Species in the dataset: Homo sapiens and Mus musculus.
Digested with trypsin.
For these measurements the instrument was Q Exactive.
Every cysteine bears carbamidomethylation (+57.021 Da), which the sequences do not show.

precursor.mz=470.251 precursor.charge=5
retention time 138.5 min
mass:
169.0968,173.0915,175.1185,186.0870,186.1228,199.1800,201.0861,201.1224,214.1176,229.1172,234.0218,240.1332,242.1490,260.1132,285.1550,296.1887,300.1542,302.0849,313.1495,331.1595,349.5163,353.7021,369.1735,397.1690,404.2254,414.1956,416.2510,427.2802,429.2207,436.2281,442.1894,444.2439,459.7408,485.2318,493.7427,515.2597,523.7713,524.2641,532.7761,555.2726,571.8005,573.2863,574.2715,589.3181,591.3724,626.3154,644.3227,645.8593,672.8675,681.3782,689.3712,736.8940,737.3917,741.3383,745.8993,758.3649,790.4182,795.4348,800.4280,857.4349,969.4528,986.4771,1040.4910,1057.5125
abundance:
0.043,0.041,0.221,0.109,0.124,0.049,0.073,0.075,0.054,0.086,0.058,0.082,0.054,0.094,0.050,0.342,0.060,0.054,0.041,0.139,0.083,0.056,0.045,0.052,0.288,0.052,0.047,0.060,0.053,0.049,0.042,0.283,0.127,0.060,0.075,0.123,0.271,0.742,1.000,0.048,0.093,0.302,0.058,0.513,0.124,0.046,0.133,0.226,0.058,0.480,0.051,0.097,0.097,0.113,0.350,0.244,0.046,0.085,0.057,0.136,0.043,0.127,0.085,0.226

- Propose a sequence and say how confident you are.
  KSDLEANVEALIQETDFLRR (0.99)

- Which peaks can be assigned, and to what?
  * 532.7761 = y_8^2+
* 524.2641 = y_8-NH3^2+
* 589.3181 = y_9^2+
* 681.3782 = y_11^2+
* 745.8993 = y_12^2+
* 296.1887 = y_4^2+
* 573.2863 = b_5
* 404.2254 = y_6^2+
* 444.2439 = b_4
* 523.7713 = y_8-H2O^2+
* 758.3649 = b_7
* 645.8593 = y_10^2+
* 1057.5125 = b_10
* 175.1185 = y_1
* 331.1595 = b_3
* 857.4349 = b_8
* 644.3227 = b_6
* 459.7408 = y_7-H2O^2+
* 986.4771 = b_9
* 591.3724 = y_4
* 186.1228 = internal NV-CO
* 741.3383 = b_7-NH3
* 186.0870 = internal AN
* 737.3917 = y_12-NH3^2+
* 736.8940 = y_12-H2O^2+
* 229.1172 = internal DL
* 1040.4910 = b_10-NH3
* 795.4348 = y_13^2+
* 493.7427 = b_9^2+
* 201.1224 = internal DL-CO
* 201.0861 = internal EA
* 485.2318 = b_9-NH3^2+
* 427.2802 = y_3-NH3
* 300.1542 = internal VEA
* 672.8675 = y_11-NH3^2+
* 353.7021 = y_5^2+
* 214.1176 = internal NV
* 242.1490 = internal IQ
* 429.2207 = b_8^2+
* 414.1956 = internal EANV
* 689.3712 = y_5-NH3
* 285.1550 = internal ANV
* 555.2726 = b_5-H2O
* 416.2510 = a_4
* 790.4182 = y_6-NH3
* 626.3154 = b_6-H2O
* 969.4528 = b_9-NH3
* 313.1495 = b_3-H2O
* 173.0915 = internal EA-CO

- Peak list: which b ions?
  b3, b4, b5, b6, b7, b8, b9 and b10.